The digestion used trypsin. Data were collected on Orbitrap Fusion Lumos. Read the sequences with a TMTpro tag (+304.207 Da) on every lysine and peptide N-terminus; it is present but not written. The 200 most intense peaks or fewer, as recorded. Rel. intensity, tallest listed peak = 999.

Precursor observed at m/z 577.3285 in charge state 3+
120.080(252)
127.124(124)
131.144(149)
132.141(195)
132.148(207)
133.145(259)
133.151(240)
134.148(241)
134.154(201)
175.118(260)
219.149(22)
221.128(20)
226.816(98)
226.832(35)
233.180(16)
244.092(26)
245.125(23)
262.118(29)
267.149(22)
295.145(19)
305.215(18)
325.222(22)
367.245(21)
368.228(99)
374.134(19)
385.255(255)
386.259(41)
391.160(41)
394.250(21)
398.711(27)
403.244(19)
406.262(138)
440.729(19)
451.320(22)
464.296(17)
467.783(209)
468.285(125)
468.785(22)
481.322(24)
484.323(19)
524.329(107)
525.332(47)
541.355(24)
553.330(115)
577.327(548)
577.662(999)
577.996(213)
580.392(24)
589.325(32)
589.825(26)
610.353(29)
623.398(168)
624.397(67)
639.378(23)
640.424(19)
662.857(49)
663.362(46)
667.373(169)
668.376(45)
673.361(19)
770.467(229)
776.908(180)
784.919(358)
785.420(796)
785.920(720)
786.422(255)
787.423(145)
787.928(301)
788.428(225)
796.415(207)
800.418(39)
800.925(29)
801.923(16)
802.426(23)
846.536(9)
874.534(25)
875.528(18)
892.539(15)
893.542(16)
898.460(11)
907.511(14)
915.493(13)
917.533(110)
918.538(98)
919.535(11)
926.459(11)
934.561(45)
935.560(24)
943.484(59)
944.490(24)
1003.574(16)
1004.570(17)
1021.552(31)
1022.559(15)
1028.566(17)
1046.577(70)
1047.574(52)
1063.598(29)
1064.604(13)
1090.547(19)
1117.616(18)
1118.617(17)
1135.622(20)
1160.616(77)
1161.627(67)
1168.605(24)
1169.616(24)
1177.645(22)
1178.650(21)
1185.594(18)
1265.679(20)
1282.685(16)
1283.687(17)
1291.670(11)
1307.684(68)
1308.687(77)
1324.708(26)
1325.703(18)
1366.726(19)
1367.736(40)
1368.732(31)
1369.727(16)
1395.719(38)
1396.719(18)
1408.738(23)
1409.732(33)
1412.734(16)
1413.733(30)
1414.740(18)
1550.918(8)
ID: TFNEFFVRPLR
Confidence: 0.99
PTMs: only the fixed ones; Molecular formula: C76[13C]7H125N19[15N]2O19; Error: +0.0 ppm; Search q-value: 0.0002; Residues whose order the peaks leave open: P9-L10
Identified fragments: 175.118 is y1; 385.255 is y3; 541.355 is y4; 640.424 is y5; 394.250 is y6 2+; 934.561 is y7; 467.783 is y7 2+; 1063.598 is y8; 1177.645 is y9; 589.325 is y9 2+; 1324.708 is y10; 662.857 is y10 2+; 406.262 is b1; 553.330 is b2; 667.373 is b3; 796.415 is b4; 943.484 is b5; 1090.547 is b6; 673.361 is b8 2+; 367.245 is y3-H2O; 368.228 is y3-NH3; 524.329 is y4-NH3; 623.398 is y5-NH3; 770.467 is y6-NH3; 917.533 is y7-NH3; 1046.577 is y8-NH3; 1160.616 is y9-NH3; 1307.684 is y10-NH3; 926.459 is b5-NH3; 639.378 is a3; 915.493 is a5; 577.327 is parent 3+; 244.092 is internal-NE; 262.118 is internal-FN; 267.149 is internal-FF-CO; 295.145 is internal-FF; 391.160 is internal-FNE; 403.244 is internal-FVR; 120.080 is immonium F; 305.215 is whole tag; 127.124 is reporter ion; 131.144 is reporter ion; 132.141 is reporter ion; 132.148 is reporter ion; 133.145 is reporter ion; 133.151 is reporter ion; 134.148 is reporter ion; 134.154 is reporter ion; 386.259 is y3 M+1; 468.285 is y7 2+ M+1; 468.785 is y7 2+ M+2; 525.332 is y4-NH3 M+1; 577.662 is parent 3+ M+1; 577.996 is parent 3+ M+2; 589.825 is y9 2+ M+1; 624.397 is y5-NH3 M+1; 663.362 is y10 2+ M+1; 668.376 is b3 M+1; 918.538 is y7-NH3 M+1; 919.535 is y7-NH3 M+2; 935.560 is y7 M+1; 944.490 is b5 M+1; 1047.574 is y8-NH3 M+1; 1064.604 is y8 M+1; 1161.627 is y9-NH3 M+1; 1178.650 is y9 M+1; 1308.687 is y10-NH3 M+1; 1325.703 is y10 M+1